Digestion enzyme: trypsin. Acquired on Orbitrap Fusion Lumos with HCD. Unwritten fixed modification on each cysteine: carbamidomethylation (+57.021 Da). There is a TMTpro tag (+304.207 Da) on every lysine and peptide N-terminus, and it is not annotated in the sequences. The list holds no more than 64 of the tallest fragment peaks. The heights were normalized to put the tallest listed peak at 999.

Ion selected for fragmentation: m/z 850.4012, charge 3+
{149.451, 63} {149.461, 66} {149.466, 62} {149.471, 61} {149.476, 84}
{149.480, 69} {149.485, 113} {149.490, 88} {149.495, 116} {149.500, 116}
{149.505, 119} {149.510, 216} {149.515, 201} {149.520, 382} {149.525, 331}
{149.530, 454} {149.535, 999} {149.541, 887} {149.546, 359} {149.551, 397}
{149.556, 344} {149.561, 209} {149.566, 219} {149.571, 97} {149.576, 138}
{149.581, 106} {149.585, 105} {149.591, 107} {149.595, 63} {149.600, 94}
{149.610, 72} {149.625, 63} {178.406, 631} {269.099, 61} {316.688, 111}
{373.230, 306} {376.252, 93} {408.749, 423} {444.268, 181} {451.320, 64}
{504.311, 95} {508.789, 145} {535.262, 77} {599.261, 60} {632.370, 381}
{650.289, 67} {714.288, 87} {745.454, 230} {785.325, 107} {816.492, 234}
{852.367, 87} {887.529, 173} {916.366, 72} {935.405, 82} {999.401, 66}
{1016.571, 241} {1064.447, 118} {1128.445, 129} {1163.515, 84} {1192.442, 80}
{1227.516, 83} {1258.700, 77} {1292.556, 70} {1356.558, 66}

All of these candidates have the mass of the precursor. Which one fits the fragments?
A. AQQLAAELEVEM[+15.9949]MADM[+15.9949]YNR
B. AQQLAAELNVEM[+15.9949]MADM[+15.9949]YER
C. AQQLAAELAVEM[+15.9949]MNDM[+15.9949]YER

The answer is A, AQQLAAELEVEM[+15.9949]MADM[+15.9949]YNR. Matching the b and y ions to the spectrum gives 13 for A, 7 for B and 7 for C.

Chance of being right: 0.85
Other possibilities: AQQLAAELEVEMM[+15.9949]ADM[+15.9949]YNR 0.05
Fragment annotation (first sequence): 632.370 [b3]; 1016.571 [b7]; 816.492 [b5]; 745.454 [b4]; 887.529 [b6]; 1128.445 [y9-CH4SO]; 785.325 [y6]; 504.311 [b2]; 376.252 [b1]; 852.367 [y7-CH4SO]; 714.288 [y5]; 1227.516 [y10-CH4SO]; 1192.442 [y9]; 1258.700 [b9]; 535.262 [y4-CH4SO]; 916.366 [y7]; 650.289 [y5-CH4SO]; 999.401 [y8-CH4SO]; 1356.558 [y11-CH4SO]; 599.261 [y4]